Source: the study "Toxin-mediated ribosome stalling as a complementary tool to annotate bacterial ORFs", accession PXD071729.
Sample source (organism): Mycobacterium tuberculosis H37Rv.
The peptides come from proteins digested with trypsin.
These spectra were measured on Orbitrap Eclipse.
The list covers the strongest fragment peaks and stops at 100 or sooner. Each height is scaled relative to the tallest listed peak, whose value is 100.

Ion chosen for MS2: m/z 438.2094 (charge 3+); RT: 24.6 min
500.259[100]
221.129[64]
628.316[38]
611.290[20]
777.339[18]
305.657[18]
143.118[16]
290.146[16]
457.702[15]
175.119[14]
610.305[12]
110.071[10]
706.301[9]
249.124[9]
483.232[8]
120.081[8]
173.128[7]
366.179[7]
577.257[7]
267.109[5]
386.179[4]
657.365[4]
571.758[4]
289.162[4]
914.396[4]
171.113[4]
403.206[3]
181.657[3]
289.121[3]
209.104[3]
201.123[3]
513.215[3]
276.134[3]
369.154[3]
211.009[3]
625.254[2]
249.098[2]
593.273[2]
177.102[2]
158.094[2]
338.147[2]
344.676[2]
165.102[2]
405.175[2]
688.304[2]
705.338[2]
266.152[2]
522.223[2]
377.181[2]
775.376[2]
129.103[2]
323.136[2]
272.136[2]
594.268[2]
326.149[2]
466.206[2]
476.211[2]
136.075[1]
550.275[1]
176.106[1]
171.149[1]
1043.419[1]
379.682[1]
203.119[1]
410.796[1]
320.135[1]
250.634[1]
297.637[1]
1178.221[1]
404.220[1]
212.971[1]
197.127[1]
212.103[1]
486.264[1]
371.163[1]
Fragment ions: 175.119 y1 +R | 290.146 y2 +D | 405.175 y3 +D | 476.211 y4 +A | 577.257 y5 +T | 706.301 y6 +E | 777.339 y7 +A | 914.396 y8 +H | 457.702 y8++ | 522.223 y9++ +E | 571.758 y10++ +V | 171.113 b2 +AV | 158.094 y1-NH3 | 272.136 y2-H2O | 513.215 y9-H2O++ | 143.118 a2 | 320.135 internal EHA-H2O | 338.147 internal EHA | 366.179 internal VEH | 110.071 imm H
Sequences that fit: {"AVVEHAETADDR": 0.99}
PTMs: none
Molecular formula: C53H85N17O22
Monoisotopic mass: 1311.6055 Da
Share of listed intensity explained: 27%
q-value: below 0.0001
Protein: Conserved alanine rich protein (Rv2844, I6Y1V1)
Neutral mass: 1311.606 Da
Apparently also in the isolation window: TFQPNNR [z=2] - 249.124 b2 | 289.162 y2 | 377.181 b3 | 403.206 y3 | 500.259 y4 | 628.316 y5